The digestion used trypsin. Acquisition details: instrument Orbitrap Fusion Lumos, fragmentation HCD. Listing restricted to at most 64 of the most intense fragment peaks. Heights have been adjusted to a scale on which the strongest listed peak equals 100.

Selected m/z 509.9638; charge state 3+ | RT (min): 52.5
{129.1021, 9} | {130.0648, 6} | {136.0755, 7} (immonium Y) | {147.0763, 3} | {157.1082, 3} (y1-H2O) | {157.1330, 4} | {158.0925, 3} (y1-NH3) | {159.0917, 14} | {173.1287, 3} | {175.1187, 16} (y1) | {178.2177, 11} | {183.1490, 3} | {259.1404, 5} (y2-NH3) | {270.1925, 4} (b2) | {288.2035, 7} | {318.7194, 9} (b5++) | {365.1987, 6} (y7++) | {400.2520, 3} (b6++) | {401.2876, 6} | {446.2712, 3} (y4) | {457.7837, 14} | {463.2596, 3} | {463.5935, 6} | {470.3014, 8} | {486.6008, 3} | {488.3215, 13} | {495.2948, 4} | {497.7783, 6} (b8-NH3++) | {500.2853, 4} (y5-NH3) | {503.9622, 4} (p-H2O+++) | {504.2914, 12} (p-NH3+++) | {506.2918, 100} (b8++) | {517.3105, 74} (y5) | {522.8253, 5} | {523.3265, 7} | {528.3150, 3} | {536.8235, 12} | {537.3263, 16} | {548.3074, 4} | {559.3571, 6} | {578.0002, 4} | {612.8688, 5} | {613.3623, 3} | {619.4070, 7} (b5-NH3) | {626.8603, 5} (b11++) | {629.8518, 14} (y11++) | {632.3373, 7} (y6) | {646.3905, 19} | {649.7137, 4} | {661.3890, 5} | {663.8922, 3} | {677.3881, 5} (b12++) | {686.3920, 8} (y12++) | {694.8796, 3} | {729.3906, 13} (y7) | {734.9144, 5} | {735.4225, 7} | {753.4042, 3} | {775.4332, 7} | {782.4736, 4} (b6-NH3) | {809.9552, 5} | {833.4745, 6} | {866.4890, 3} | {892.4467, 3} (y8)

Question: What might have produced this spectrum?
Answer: RIPLRYPN(+0.98)AGLTR
Estimated confidence: very high
Other possibilities: none close

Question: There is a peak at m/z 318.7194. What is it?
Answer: Identity of m/z 318.7194: b5++ - the first 5 residues (RIPLR), charge 2+.

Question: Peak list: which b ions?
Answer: b2, b5, b6, b8, b11 and b12.